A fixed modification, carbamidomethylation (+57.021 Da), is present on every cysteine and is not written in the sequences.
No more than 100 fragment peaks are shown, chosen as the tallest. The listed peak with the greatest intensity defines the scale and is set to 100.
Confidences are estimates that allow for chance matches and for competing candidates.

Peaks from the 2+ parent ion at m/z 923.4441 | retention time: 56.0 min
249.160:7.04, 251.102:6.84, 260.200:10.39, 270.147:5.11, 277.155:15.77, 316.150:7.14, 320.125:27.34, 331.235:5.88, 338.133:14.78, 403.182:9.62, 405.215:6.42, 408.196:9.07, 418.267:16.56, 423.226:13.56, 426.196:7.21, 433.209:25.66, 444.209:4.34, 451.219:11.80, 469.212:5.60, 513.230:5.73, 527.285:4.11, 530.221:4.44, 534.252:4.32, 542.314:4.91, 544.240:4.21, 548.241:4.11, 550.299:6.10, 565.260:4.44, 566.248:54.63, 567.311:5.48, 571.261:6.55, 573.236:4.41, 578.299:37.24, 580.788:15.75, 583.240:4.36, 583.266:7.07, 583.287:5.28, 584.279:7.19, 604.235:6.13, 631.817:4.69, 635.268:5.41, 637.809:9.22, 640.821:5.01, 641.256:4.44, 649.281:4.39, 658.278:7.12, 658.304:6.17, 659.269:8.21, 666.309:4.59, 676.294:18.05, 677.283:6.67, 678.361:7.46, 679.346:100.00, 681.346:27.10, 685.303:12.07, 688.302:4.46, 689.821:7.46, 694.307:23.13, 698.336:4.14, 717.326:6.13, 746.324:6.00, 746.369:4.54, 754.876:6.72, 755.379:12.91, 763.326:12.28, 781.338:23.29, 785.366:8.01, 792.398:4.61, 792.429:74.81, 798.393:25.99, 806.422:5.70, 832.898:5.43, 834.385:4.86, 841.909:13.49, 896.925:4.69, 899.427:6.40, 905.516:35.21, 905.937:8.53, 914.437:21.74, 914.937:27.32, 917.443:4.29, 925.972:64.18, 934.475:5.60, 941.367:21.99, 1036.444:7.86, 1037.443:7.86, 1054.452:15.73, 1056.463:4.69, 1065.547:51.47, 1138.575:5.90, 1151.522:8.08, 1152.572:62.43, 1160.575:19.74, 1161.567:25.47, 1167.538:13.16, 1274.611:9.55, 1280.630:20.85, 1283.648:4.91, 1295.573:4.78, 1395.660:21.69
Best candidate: YSSLN(deam)QSCIITCSALK
How sure: very high
Alternatives: none close
Precursor error: +4.8 ppm | Backbone bonds with an ion: 14 of 15 | Order not shown by the fragments: L15-K16
Matched peaks:
mz,ion
679.346,y6
792.429,y7
1152.572,y10
566.248,b5
1065.547,y9
578.299,y5
905.516,y8
320.125,b3-H2O
914.937,parent-NH3²⁺
798.393,y14²⁺
433.209,b4-H2O
781.338,b7
694.307,b6
941.367,b8
914.437,parent-H2O²⁺
1395.660,y12
1280.630,y11
676.294,b6-H2O
418.267,y4
1054.452,b9
338.133,b3
423.226,a4
841.909,y15²⁺
1167.538,b10
763.326,b7-H2O
451.219,b4
260.200,y2
403.182,int SSLN(deam)
1036.444,b9-H2O
1037.443,b9-H2O isotope
689.821,y12-NH3²⁺
316.150,int SLN(deam)
251.102,b2
754.876,y13²⁺
677.283,b6-NH3
331.235,y3
832.898,y15-H2O²⁺
640.821,y11²⁺
631.817,y11-H2O²⁺
666.309,a6
746.369,y13-NH3²⁺
444.209,int SLN(deam)Q
698.336,y12²⁺
548.241,b5-H2O

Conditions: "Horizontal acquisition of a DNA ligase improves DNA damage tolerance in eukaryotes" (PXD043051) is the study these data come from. Biological source: Adineta vaga. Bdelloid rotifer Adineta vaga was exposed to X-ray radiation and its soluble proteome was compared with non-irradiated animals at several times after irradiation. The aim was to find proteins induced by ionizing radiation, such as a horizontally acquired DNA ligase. The sample: material: whole animal soluble protein extract. Digestion of the proteins employed trypsin. Recorded on timsTOF Pro.